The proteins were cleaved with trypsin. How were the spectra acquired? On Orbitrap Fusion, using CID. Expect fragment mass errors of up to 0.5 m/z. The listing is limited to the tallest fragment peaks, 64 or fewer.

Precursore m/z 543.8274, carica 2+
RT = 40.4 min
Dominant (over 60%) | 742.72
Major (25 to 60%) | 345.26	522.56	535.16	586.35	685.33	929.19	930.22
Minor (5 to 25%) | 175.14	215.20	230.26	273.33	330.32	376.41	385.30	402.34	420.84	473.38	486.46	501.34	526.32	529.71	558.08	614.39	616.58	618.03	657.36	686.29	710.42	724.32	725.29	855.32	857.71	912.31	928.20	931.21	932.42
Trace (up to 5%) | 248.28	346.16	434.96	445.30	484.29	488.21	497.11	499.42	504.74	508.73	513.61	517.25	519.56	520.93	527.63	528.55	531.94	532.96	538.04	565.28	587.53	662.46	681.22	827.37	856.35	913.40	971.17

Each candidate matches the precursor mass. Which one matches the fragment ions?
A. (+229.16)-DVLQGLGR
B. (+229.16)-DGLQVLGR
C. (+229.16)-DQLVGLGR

The peptide is (+229.16)-DQLVGLGR (C).

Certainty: secure
Ions assigned: 175.14 y1, 215.20 y2-NH3, 345.26 y3 or b1, 385.30 y4-NH3, 402.34 y4, 445.30 a2, 473.38 b2, 484.29 y5-NH3, 501.34 y5, 535.16 precursor-H2O^2+, 586.35 b3, 587.53 b3 M+1, 614.39 y6, 685.33 b4, 686.29 b4 M+1, 725.29 b5-NH3 or y7-NH3, 742.72 y7, 855.32 b6, 856.35 b6 M+1